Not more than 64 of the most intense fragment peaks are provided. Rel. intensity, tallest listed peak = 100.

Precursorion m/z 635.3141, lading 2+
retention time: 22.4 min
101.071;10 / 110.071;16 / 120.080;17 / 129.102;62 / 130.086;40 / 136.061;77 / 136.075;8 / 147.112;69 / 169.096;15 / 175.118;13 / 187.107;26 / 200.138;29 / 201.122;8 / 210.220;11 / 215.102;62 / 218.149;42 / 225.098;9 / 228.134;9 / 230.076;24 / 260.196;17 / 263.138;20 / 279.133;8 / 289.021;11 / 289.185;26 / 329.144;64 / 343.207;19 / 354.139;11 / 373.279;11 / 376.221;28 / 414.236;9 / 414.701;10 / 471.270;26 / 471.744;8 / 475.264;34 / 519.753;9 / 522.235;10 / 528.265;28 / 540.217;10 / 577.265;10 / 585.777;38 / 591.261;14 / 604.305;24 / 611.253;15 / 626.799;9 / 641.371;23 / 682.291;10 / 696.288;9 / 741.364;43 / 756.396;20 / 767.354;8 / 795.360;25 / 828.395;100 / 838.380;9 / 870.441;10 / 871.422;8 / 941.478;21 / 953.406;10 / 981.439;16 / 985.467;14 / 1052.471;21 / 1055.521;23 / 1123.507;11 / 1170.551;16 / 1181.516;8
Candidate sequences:
* VDNLSHEWAAK (confident)
Modified residues: none | Chemical formula: C56H84N16O18 | Precursor error: -1.0 ppm | Matched intensity: 67% | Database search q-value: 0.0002 | Protein: Citrate synthase (LOC116294454, A0A6P8HZ75) | Peptide ends: one end was not made by the enzyme
Interpreted peaks: 110.071 = imm(H), 129.102 = y1-H2O, 130.086 = y1-NH3, 147.112 = y1, 187.107 = a2, 200.138 = y2-H2O, 201.122 = y2-NH3, 215.102 = b2, 218.149 = y2, 225.098 = int(SH), 228.134 = int(NL), 230.076 = int(DN), 289.185 = y3, 329.144 = b3, 354.139 = int(SHE), 414.701 = y7++, 475.264 = y4, 519.753 = y9-NH3++, 528.265 = y9++, 540.217 = int(SHEW), 577.265 = y10-NH3++, 585.777 = y10++, 604.305 = y5, 626.799 = prec-NH3++, 741.364 = y6, 795.360 = b7, 828.395 = y7, 941.478 = y8, 981.439 = b8, 1052.471 = b9, 1055.521 = y9, 1123.507 = b10, 1170.551 = y10

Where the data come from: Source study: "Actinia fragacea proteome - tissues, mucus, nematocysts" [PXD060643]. The sample originates from Actinia fragacea. The sample: extract: SDT buffer protein extract, trypsin digest. The protein sample was treated with trypsin for digestion. Acquired on Q Exactive HF.